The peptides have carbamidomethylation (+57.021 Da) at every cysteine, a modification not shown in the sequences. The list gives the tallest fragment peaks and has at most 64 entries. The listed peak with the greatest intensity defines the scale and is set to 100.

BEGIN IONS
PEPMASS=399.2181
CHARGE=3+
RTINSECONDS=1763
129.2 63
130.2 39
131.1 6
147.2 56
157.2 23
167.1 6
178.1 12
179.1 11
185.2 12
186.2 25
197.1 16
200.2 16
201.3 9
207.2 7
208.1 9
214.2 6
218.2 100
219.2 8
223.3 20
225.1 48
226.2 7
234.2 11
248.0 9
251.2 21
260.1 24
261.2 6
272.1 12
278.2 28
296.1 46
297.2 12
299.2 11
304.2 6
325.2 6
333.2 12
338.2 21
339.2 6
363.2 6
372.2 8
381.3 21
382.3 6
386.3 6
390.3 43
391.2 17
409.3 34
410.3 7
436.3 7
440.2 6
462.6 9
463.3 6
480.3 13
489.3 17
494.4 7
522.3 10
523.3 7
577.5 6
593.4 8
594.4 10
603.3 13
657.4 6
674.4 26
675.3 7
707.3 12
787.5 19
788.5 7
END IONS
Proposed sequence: LASHLANVGDAK
Est. probability: 99%
Formula: C51H86N16O17 | Calculated mass: 1194.6357 Da | Intensity explained: 48% | Measured neutral mass: 1194.632 Da | Specificity: one end was not made by the enzyme | Residues the ladder does not order: L1-A2
Assigned peaks:
129.2	y1-H2O
147.2	y1
157.2	a2
185.2	b2
200.2	y2-H2O
218.2	y2
272.1	b3
333.2	y3
372.2	y4-H2O
381.3	a4
390.3	y4
409.3	b4
410.3	b4 iso1
489.3	y5
522.3	b5
593.4	b6
603.3	y6
674.4	y7
675.3	y7 iso1
707.3	b7
787.5	y8

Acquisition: The protein sample was treated with trypsin for digestion. Fragmentation was carried out by HCD, with Orbitrap Fusion as the instrument. Low-resolution MS/MS; allow 0.5 m/z on fragment masses.